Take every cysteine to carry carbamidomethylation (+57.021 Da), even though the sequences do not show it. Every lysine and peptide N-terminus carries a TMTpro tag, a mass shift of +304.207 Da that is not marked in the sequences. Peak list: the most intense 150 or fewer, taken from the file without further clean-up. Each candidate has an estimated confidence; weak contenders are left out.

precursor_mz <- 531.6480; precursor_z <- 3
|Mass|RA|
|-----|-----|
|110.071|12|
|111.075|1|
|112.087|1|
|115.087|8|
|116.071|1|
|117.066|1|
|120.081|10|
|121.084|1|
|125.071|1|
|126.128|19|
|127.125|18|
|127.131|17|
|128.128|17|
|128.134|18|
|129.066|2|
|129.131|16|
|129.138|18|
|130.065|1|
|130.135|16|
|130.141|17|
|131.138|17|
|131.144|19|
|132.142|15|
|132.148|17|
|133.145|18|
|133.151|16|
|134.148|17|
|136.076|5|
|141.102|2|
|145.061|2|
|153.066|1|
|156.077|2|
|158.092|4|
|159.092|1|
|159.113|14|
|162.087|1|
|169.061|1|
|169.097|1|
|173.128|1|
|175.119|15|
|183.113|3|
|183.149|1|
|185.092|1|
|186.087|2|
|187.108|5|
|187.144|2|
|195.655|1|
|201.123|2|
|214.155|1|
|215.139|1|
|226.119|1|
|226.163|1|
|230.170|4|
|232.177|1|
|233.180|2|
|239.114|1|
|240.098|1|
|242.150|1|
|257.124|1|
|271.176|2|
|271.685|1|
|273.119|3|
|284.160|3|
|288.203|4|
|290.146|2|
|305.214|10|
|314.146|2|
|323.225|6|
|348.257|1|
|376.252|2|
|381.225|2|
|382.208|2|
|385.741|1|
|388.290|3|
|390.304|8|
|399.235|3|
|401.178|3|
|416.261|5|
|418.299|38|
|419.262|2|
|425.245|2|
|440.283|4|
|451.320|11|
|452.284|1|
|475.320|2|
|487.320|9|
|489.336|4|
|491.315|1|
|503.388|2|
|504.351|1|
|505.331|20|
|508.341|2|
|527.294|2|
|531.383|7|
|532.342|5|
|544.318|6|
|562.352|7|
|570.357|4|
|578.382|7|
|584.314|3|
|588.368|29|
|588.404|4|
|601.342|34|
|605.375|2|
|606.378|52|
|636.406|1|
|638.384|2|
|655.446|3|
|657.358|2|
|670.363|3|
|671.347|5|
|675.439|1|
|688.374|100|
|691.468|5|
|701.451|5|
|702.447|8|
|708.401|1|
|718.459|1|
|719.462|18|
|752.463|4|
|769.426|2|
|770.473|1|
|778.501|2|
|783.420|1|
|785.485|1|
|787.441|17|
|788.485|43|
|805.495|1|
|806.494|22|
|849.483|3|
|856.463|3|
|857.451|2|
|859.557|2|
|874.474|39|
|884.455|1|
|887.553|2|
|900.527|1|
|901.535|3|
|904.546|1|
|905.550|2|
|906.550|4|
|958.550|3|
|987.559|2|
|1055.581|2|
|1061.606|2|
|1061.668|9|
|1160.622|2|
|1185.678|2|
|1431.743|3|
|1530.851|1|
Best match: LSTLSVSGQQLR [confident]
PTMs: only the fixed ones | Chemical formula: C62[13C]7H122N18[15N]2O22 | Calculated monoisotopic mass: 1591.9218 Da | Error: +0.2 ppm | Cleavages seen: 11 of 11
Peaks accounted for: y1 175.119, y2 288.203, y3 416.261, y4 544.318, y5 601.342, y6 688.374, y7 787.441, y8 874.474, y9 987.559, b1 418.299, b2 505.331, b3 606.378, b4 719.462, b5 806.494, y1-17 158.092, y2-17 271.176, y3-17 399.235, y4-17 527.294, y5-17 584.314, y6-18 670.363, y6-17 671.347, y7-18 769.426, y8-18 856.463, y8-17 857.451, b2-18 487.320, b3-18 588.368, b4-18 701.451, b5-18 788.485, b6-18 887.553, a1 390.304, a3 578.382, a4 691.468, a5 778.501, int SG-28 117.066, int SG 145.061, int SV-28 159.113, int SV-18 169.097, int LS-28 173.128, int LS-18 183.113, int GQ 186.087, int SV 187.108, int TL-28 187.144, int LS 201.123, int QL-28 214.155, int TL 215.139, int QL 242.150, int QQ 257.124, int SGQ 273.119, int GQQ 314.146, int SGQQ 401.178, immonium R-17 112.087, cleaved tag 305.214, tag reporter 126.128, tag reporter 127.125, tag reporter 127.131, tag reporter 128.128, tag reporter 128.134, tag reporter 129.131, tag reporter 129.138, tag reporter 130.135, tag reporter 130.141, tag reporter 131.138, tag reporter 131.144, tag reporter 132.142, tag reporter 132.148, tag reporter 133.145, tag reporter 133.151, tag reporter 134.148

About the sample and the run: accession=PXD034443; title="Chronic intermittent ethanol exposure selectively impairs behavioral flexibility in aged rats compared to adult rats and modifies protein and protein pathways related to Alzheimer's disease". The sample analysed here came from Rattus norvegicus. Experimental condition: material: hippocampus; time: young adult (8 weeks old at start); tmt mix: ethanol gavage and water gavage rats; fraction: 12. The proteins underwent trypsin digestion. The measurements were made on Q Exactive HF.